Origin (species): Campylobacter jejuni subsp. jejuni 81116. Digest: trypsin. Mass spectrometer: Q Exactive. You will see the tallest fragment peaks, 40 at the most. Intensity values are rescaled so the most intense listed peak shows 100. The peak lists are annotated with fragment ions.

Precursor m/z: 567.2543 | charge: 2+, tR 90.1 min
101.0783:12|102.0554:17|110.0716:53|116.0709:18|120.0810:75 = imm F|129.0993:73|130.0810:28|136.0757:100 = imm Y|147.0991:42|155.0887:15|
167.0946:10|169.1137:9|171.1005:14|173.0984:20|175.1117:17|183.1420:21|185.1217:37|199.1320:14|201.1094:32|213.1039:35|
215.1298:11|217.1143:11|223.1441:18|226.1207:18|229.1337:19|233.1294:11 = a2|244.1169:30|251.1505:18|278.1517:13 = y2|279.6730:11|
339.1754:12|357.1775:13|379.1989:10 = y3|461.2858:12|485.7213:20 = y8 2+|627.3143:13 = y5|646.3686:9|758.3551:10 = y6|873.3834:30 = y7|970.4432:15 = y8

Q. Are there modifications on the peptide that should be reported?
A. No modifications to list.

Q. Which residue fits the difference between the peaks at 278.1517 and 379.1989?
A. The residue mass of threonine (T) is 101.0477, which matches the gap of 101.0472.

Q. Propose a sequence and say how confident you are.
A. YPDMTFTMK 99%

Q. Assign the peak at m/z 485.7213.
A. m/z 485.7213 corresponds to y8 2+, i.e. the last 8 residues (PDMTFTMK), charge 2+.